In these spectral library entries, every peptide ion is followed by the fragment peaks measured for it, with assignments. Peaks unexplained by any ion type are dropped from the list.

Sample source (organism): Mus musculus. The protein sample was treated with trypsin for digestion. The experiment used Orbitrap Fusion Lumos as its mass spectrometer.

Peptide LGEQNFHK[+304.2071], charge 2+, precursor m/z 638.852
110.071=9 Imm-H|120.080=6 Imm-F|171.112=9 b2|300.155=12 b3|
305.214=25 whole tag|315.130=5 internal-GEQ|390.176=5 internal-QNF|416.735=5 y4-NH3²⁺|
428.213=12 b4|451.319=100 y1|542.259=7 b5|545.284=6 y6-NH3²⁺|
553.800=7 y6²⁺|573.797=12 y7-NH3²⁺|588.378=96 y2|629.845=7 parent-H2O²⁺|
689.323=6 b6|735.445=29 y3|798.387=12 a7|826.384=18 b7|
832.465=6 y4-NH3|849.487=17 y4|1163.610=14 y7
Certainty: confident, 99%

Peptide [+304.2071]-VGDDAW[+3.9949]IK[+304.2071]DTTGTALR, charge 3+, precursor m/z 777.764
175.119=48 y1|305.214=16 whole tag|376.287=11 a1|404.282=42 b1|
517.307=9 y5|576.332=19 b3|618.357=18 y6|691.359=40 b4|
719.404=100 y7|762.393=16 b5|820.967=12 y12²⁺|834.435=25 y8|
952.469=26 b6|1266.735=12 y9|1379.818=10 y10|1612.884=16 b9|
1755.965=13 y13|1928.005=25 y15
Certainty: fairly confident, 90%

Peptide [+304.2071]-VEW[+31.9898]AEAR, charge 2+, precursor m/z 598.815
112.087=8 Imm-R-NH3|158.091=11 y1-NH3|175.118=57 y1|229.128=18 y2-NH3|
246.154=100 y2|305.212=34 whole tag|404.280=25 b1|533.323=15 b2|
647.273=43 y5-NH3|751.387=29 b3|793.336=13 y6|822.427=21 b4|
951.462=45 b5
Certainty: fairly confident, 90%